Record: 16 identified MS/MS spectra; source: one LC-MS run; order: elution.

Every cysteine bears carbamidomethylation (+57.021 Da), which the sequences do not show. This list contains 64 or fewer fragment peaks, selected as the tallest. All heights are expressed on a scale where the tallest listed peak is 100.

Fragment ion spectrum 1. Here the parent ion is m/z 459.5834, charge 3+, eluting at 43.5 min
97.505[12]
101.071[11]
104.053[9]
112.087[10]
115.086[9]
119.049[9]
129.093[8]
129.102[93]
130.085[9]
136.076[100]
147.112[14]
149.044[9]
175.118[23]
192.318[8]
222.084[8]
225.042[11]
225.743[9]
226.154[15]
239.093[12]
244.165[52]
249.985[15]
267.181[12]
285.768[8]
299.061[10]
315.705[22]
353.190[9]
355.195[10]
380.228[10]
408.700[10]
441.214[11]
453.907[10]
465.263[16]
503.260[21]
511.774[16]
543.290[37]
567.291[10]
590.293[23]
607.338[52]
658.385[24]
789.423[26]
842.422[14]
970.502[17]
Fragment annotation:
mz,ion
147.112,y1
244.165,y2
503.260,y4
590.293,y5
408.700,y7^2
543.290,y9^2
607.338,y10^2
567.291,b9^2
129.102,y1-H2O
130.085,y1-NH3
226.154,y2-H2O
355.195,y3-NH3
453.907,precursor-NH3^3
101.071,Q immonium
104.053,M immonium
112.087,R-NH3 immonium
136.076,Y immonium
Top candidate: YKRLPESMQPK (confidence 0.99)

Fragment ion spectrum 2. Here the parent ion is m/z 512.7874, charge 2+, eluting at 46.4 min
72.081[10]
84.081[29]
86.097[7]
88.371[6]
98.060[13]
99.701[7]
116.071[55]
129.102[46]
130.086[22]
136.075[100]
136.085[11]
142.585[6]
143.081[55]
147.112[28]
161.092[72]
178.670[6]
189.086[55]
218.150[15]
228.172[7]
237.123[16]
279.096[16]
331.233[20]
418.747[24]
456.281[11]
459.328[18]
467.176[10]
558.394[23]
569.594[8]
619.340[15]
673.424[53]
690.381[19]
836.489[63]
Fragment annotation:
mz,ion
147.112,y1
218.150,y2
331.233,y3
459.328,y4
558.394,y5
673.424,y6
836.489,y7
418.747,y7^2
189.086,b2
467.176,b4
129.102,y1-H2O
130.086,y1-NH3
161.092,a2
228.172,internal VK
279.096,internal YD
456.281,internal DVKL
72.081,V immonium
84.081,K-NH3 immonium
86.097,L/I immonium
136.075,Y immonium
Top candidate: STYDVKLAK (confidence 0.99)

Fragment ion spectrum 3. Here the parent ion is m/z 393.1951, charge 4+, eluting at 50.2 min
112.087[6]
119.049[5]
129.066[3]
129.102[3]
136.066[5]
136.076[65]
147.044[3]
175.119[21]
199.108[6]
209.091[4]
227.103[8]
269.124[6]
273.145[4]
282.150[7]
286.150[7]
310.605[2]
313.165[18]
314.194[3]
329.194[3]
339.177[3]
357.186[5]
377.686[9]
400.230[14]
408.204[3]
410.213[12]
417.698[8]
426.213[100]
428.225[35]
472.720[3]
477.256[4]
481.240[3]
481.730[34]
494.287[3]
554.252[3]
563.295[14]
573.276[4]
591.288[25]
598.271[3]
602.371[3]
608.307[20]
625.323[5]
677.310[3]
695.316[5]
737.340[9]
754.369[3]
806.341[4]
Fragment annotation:
mz,ion
175.119,y1
494.287,y3
625.323,y4
313.165,y4^2
754.369,y5
377.686,y5^2
426.213,y6^2
286.150,b2
357.186,b3
428.225,b4
591.288,b5
314.194,y2-NH3
477.256,y3-NH3
737.340,y5-NH3
417.698,y6-NH3^2
481.240,y7-H2O^2
481.730,y7-NH3^2
269.124,b2-NH3
339.177,b3-H2O
410.213,b4-H2O
573.276,b5-H2O
329.194,a3
400.230,a4
563.295,a5
199.108,internal PE-CO
209.091,internal PE-H2O
227.103,internal PE
677.310,internal PEMYR
112.087,R-NH3 immonium
136.076,Y immonium
Top candidate: ERAAYQPEMYRR (confidence 0.99)

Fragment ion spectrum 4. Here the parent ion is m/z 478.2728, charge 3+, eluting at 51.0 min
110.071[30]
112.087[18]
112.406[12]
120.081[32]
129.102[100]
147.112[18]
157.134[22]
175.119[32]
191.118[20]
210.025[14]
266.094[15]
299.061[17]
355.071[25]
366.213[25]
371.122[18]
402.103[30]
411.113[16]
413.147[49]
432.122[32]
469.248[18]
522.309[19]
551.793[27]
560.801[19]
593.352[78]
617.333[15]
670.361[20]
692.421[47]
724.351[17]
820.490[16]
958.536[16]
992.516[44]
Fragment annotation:
mz,ion
366.213,y3
522.309,y4
593.352,y5
692.421,y6
820.490,y8
992.516,y10
560.801,y11^2
617.333,y12^2
670.361,b7
551.793,y11-H2O^2
724.351,b8-NH3
110.071,H immonium
112.087,R-NH3 immonium
Top candidate: KAIQGDGAVARPHL (confidence 0.99)

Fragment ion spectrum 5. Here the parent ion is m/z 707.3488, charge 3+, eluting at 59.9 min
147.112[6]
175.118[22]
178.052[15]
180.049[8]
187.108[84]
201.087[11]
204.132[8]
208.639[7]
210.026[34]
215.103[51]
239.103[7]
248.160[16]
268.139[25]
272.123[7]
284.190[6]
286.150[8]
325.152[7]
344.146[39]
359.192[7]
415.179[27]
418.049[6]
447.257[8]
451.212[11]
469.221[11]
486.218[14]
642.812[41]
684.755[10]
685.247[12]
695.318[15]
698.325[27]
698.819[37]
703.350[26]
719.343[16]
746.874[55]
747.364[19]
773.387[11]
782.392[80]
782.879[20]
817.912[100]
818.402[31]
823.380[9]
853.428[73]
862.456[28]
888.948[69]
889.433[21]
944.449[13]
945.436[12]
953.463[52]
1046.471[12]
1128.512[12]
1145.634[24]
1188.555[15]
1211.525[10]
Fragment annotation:
mz,ion
147.112,y1
248.160,y2
447.257,y4
703.350,y15^2
746.874,y16^2
782.392,y17^2
817.912,y18^2
853.428,y19^2
888.948,y20^2
953.463,y21^2
215.103,b2
344.146,b3
415.179,b4
486.218,b5
359.192,y3-NH3
773.387,y17-H2O^2
944.449,y21-H2O^2
187.108,a2
201.087,internal EA
272.123,internal EAA
Top candidate: DVEAAAASGSARSSAAAEAAQTK (confidence 0.90)
Looks chimeric with: ERAAYQPEMYR (2+), giving y1 175.118, b2 286.150, y3 469.221, y5 695.318, y6 823.380, y9 1128.512

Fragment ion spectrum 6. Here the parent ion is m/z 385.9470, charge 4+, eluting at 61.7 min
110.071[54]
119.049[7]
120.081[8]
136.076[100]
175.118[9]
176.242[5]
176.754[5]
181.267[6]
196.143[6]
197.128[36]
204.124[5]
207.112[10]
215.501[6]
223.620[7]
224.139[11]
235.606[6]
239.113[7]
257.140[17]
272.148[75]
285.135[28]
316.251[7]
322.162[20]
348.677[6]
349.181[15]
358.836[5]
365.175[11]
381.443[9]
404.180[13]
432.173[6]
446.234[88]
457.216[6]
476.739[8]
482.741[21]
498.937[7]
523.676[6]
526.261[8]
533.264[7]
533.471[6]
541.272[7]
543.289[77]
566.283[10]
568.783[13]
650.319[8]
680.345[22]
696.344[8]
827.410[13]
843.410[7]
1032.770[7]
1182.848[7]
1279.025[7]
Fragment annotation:
mz,ion
175.118,y1
349.181,y3
446.234,y4
223.620,y4^2
543.289,y5
272.148,y5^2
680.345,y6
827.410,y7
482.741,y8^2
322.162,y8^3
533.264,y9^2
568.783,y10^2
650.319,y11^2
526.261,y5-NH3
224.139,b2-H2O
696.344,b6-H2O
348.677,b6-H2O^2
843.410,b7-H2O
381.443,precursor-H2O^4
239.113,internal TH
257.140,internal HF-CO
285.135,internal HF
457.216,internal ATHF
110.071,H immonium
120.081,F immonium
136.076,Y immonium
Top candidate: QLYATHFHPPSSR (confidence 0.99)

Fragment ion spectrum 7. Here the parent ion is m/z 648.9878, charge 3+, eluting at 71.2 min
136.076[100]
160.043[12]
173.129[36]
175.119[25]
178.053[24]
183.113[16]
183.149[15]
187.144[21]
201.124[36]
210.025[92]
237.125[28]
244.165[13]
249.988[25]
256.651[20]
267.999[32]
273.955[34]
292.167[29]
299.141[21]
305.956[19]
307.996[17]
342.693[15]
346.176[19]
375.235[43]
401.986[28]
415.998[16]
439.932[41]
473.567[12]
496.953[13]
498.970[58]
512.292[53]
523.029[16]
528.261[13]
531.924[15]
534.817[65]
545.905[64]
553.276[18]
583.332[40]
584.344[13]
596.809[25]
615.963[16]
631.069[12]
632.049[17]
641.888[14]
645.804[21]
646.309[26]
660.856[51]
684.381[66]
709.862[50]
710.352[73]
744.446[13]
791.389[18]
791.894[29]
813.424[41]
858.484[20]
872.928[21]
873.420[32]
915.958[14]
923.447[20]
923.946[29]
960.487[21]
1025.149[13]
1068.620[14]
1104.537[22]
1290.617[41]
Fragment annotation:
mz,ion
175.119,y1
375.235,y3
512.292,y4
256.651,y4^2
583.332,y5
292.167,y5^2
684.381,y6
342.693,y6^2
813.424,y7
960.487,y8
1104.537,y10
1290.617,y12
645.804,y12^2
709.862,y13^2
791.389,y14^2
872.928,y15^2
923.447,y16^2
615.963,y16^3
201.124,b2
183.113,b2-H2O
346.176,b3-H2O
173.129,a2
136.076,Y immonium
646.309,y12^2 iso1
791.894,y14^2 iso1
923.946,y16^2 iso1
Top candidate: VTYYKGEGSFETAHSIR (confidence 0.99)

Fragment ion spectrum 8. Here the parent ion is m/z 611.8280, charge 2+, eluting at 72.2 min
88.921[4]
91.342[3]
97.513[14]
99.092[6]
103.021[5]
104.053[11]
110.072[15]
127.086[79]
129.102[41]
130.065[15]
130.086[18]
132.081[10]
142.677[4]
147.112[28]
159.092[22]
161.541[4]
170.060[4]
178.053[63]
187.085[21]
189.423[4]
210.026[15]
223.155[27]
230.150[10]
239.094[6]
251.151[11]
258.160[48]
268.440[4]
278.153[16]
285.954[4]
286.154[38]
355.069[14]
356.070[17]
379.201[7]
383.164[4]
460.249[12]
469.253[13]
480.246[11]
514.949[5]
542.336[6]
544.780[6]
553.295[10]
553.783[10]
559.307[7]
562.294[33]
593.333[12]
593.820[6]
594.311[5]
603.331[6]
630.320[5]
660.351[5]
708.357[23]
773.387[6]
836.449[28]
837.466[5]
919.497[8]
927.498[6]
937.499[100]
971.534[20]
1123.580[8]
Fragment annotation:
mz,ion
147.112,y1
278.153,y2
379.201,y3
480.246,y4
593.333,y5
708.357,y6
836.449,y7
937.499,y8
469.253,y8^2
1123.580,y9
562.294,y9^2
286.154,b2
630.320,b5
129.102,y1-H2O
130.086,y1-NH3
919.497,y8-H2O
460.249,y8-H2O^2
553.295,y9-H2O^2
553.783,y9-NH3^2
927.498,b8-H2O
258.160,a2
230.150,internal TK
104.053,M immonium
159.092,W immonium
Top candidate: VWTKDLTTMK (confidence 0.99)

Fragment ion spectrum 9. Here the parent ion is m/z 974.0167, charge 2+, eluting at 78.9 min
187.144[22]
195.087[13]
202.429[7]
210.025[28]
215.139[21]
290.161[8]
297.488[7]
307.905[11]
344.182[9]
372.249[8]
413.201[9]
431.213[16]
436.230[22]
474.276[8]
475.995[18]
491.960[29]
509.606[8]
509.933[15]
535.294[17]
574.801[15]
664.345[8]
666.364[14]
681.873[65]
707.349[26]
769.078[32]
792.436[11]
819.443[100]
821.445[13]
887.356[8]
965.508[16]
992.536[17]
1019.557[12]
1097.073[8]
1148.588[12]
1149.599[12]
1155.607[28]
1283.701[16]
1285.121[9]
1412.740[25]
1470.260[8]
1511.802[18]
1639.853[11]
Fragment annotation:
mz,ion
992.536,y10
1155.607,y11
1283.701,y12
1412.740,y13
1511.802,y14
1639.853,y15
195.087,b2
436.230,b4
535.294,b5
664.345,b6
792.436,b7
290.161,b3-H2O
965.508,precursor-NH3^2
Top candidate: HGLQVEKYALTTTTGATR (confidence 0.90)

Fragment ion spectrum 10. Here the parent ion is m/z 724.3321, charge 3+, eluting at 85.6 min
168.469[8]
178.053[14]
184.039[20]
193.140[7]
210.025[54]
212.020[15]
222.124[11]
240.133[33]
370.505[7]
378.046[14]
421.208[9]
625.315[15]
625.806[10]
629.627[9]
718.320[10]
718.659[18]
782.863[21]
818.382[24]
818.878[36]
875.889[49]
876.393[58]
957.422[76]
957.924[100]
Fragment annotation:
mz,ion
625.315,y9^2
782.863,y12^2
818.382,y13^2
875.889,y14^2
957.422,y15^2
421.208,b3
240.133,b2-H2O
718.320,precursor-H2O^3
718.659,precursor-NH3^3
818.878,y13^2 iso1
876.393,y14^2 iso1
957.924,y15^2 iso1
Top candidate: EKYDADAEFREQQWAER (confidence 0.90)

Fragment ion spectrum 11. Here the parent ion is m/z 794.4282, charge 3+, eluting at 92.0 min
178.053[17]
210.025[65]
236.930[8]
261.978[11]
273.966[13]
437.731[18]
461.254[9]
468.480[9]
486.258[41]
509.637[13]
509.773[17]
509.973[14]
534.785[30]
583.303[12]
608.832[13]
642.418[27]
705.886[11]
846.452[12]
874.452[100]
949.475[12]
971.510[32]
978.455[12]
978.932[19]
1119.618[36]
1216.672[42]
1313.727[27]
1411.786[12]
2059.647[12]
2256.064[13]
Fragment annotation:
mz,ion
642.418,y6
1119.618,y11
1216.672,y12
608.832,y12^2
1313.727,y13
705.886,y14^2
874.452,b8
437.731,b8^2
971.510,b9
486.258,b9^2
534.785,b10^2
583.303,b11^2
Top candidate: GVYRFPPGPPPPPGAHDPTVVVK (confidence 0.90)

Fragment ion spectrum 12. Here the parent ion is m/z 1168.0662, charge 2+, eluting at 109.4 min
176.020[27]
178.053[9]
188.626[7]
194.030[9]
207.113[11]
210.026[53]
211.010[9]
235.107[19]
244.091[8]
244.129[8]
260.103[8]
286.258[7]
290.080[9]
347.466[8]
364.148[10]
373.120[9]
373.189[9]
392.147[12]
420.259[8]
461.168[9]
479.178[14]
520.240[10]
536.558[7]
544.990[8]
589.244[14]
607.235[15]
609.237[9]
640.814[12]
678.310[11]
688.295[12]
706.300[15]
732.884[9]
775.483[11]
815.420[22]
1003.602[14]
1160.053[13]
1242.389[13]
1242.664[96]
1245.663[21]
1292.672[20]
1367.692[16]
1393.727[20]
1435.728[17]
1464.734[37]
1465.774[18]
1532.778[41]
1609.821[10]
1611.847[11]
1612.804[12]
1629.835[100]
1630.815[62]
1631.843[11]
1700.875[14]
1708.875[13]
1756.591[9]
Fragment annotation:
mz,ion
1435.728,y12
1532.778,y13
1629.835,y14
815.420,y14^2
1700.875,y15
244.129,b3
520.240,b5
706.300,b7
1609.821,b15
1708.875,b16
609.237,y5-H2O
1612.804,y14-NH3
373.189,b4-H2O
688.295,b7-H2O
678.310,a7
364.148,internal SFE
392.147,internal FED
420.259,internal PPPK
479.178,internal SFED
Top candidate: GVSFEDAPPPKLNKEVCETAF (confidence 0.90)

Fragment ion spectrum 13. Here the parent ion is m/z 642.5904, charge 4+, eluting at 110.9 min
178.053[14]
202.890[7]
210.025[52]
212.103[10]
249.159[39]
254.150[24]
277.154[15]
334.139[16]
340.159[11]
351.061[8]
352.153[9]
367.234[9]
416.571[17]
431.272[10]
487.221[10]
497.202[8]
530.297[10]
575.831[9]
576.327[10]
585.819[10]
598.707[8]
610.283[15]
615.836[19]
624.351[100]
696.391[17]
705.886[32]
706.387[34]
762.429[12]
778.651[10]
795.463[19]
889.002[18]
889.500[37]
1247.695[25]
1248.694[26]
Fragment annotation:
mz,ion
431.272,y3
696.391,y5
795.463,y6
575.831,y9^2
1247.695,y10
624.351,y10^2
416.571,y10^3
705.886,y11^2
762.429,y12^2
889.002,y15^2
277.154,b2
615.836,y10-NH3^2
610.283,b5-H2O
249.159,a2
212.103,internal PN
254.150,internal PGV
334.139,internal YTS-H2O
340.159,internal PNQ
352.153,internal YTS
367.234,internal PGVL
530.297,internal PGVLY
576.327,y9^2 iso1
706.387,y11^2 iso1
889.500,y15^2 iso1
1248.694,y10 iso1
Top candidate: LYTSYYPGVLYPNQLVQHKQR (confidence 0.90)

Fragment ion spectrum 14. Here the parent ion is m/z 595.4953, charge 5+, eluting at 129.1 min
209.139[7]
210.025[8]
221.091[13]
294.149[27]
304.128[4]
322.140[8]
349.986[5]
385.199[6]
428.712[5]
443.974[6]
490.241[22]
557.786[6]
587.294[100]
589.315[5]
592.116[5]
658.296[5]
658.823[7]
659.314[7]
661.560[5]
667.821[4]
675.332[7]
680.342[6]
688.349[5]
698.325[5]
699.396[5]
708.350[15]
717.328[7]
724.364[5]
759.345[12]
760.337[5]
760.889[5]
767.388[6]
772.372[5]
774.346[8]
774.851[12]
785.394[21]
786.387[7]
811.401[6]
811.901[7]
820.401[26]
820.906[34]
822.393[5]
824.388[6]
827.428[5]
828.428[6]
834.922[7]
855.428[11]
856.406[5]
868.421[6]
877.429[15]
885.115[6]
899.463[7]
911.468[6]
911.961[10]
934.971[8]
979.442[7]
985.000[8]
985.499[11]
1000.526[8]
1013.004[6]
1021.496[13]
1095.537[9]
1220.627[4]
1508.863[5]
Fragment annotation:
mz,ion
490.241,y3
587.294,y4
294.149,y4^2
688.349,y5
785.394,y6
820.401,y13^2
877.429,y14^2
221.091,b2
322.140,b3
979.442,b8
1220.627,b10
667.821,b11^2
1021.496,b17^2
767.388,y6-H2O
811.401,y13-H2O^2
811.901,y13-NH3^2
868.421,y14-H2O^2
304.128,b3-H2O
658.823,b11-H2O^2
659.314,b11-NH3^2
899.463,b15-H2O^2
1013.004,b17-NH3^2
385.199,internal PMR
708.350,internal PMRPPE
820.906,y13^2 iso1
Top candidate: GYTAEWRDLKNPMRPPEFPTPWER (confidence 0.90)

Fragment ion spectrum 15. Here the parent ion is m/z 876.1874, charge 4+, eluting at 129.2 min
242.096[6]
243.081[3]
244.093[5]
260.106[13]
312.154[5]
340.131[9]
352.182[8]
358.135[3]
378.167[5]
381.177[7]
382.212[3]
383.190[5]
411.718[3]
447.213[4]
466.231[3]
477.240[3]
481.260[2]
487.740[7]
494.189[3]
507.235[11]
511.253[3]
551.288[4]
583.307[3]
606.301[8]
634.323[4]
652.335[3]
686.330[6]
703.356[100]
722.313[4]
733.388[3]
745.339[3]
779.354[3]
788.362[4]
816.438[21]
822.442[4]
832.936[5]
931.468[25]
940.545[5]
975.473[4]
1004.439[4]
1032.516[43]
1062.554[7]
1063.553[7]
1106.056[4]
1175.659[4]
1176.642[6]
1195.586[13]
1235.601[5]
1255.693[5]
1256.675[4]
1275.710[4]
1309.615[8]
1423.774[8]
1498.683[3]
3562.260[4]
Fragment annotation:
mz,ion
507.235,y4
606.301,y5
703.356,y6
352.182,y6^2
816.438,y7
931.468,y8
466.231,y8^2
1032.516,y9
1195.586,y10
1309.615,y11
260.106,b2
1235.601,b24^2
686.330,y6-NH3
242.096,b2-H2O
243.081,b2-NH3
340.131,b3-NH3
722.313,b7-NH3
832.936,b17-H2O^2
244.093,internal NE
312.154,internal PDV
358.135,internal NEN
381.177,internal PAPD
383.190,internal APDV
494.189,internal NYTD
511.253,internal PAVNE
583.307,internal PDVATV
Top candidate: QMPAPDVATVAATSKLTPAVNENYTDIPVSNMR (confidence 0.90)

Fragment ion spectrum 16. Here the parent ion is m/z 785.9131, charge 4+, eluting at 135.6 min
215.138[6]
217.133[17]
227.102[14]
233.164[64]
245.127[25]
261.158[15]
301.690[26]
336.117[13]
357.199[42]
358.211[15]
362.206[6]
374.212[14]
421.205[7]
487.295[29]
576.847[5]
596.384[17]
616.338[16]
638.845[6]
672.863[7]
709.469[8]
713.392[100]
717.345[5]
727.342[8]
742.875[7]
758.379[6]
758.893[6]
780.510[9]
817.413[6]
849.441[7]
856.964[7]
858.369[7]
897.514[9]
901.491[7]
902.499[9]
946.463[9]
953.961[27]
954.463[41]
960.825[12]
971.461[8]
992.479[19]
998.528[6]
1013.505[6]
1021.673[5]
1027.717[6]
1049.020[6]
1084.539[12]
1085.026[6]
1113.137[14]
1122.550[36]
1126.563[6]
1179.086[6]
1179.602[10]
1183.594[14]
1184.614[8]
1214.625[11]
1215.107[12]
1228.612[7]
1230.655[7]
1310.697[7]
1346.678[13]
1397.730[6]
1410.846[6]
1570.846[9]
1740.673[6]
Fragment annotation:
mz,ion
374.212,y3
487.295,y4
616.338,y5
713.392,y6
357.199,y6^2
897.514,y8
1126.563,y10
1183.594,y11
1346.678,y12
998.528,y18^2
960.825,y26^3
261.158,b2
362.206,b3
1570.846,b14
1122.550,b20^2
1179.086,b21^2
1214.625,b22^2
233.164,a2
215.138,internal IT
227.102,internal PE
Top candidate: FITAEEGRQLQALLSHYGNDLAPELAQR (confidence 0.90)

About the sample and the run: The study's record names Leishmania tarentolae and Trypanosoma cruzi cruzi. Digestion was done with trypsin. Measurements were performed with Q Exactive as the instrument.